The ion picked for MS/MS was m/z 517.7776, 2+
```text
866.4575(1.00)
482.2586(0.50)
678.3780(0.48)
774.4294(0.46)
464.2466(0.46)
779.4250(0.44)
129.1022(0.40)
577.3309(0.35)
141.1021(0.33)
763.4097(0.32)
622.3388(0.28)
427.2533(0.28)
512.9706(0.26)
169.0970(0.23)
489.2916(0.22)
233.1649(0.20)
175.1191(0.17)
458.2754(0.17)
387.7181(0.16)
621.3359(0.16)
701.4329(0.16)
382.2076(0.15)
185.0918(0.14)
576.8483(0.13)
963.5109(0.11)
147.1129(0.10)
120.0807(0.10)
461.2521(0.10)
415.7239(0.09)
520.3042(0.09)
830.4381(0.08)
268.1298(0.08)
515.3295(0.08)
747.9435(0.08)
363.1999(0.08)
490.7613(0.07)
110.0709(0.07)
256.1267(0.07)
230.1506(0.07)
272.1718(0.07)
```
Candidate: APSTTITTSR
Conf.: 99%
PTMs: none
Formula: C42H75N13O17
Matched intensity: 50%
Cleavages seen: 8 of 9
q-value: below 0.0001
Taxon: Akkermansia muciniphila
Observed mass: 1033.541 Da
Matched peaks: y8 866.46 | y9^2 482.26 | y6 678.38 | y4 464.25 | y7 779.43 | y5 577.33 | a2 141.10 | b2 169.10 | y1 175.12 | PS internal 185.09 | y9 963.51 | y3 363.20 | b3 256.13

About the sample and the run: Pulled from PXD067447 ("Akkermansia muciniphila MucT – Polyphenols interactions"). The analysed material came from Akkermansia muciniphila ATCC BAA-835. Sample conditions: strain: MucT (ATCC BAA-835); material: cells; medium: basal medium; treatment: vehicle control; time: 21 h. Protease for the digest: trypsin. Instrument used: Orbitrap Exploris 480. Fragmentation used: HCD.